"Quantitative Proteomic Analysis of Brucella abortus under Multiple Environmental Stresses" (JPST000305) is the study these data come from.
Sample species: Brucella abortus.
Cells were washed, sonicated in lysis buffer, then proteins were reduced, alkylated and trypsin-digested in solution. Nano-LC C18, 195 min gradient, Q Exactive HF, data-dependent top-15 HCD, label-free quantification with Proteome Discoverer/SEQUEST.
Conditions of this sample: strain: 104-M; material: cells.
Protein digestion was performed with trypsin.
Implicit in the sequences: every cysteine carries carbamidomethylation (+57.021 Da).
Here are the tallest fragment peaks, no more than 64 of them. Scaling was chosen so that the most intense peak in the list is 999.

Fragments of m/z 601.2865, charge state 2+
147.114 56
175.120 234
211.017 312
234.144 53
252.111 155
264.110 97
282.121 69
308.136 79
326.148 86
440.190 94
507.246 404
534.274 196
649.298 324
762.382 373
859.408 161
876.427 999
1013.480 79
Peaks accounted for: 175.120: y1, 534.274: y4, 649.298: y5, 762.382: y6, 876.427: y7, 1013.480: y8, 507.246: y8++, 326.148: b3, 440.190: b4, 859.408: y7-NH3, 308.136: b3-H2O, 252.111: int. HN
Putative peptide: STHNIDEMVR - 0.99
Formula: C48H80N16O18S | Mass error: +2.3 ppm | Matched intensity: 84% | Bond coverage: 6 of 9 | Protein: sn-glycerol-3-phosphate import ATP-binding protein UgpC (ugpC, Q578E9) | Organism: Brucella abortus | Measured neutral mass: 1200.558 Da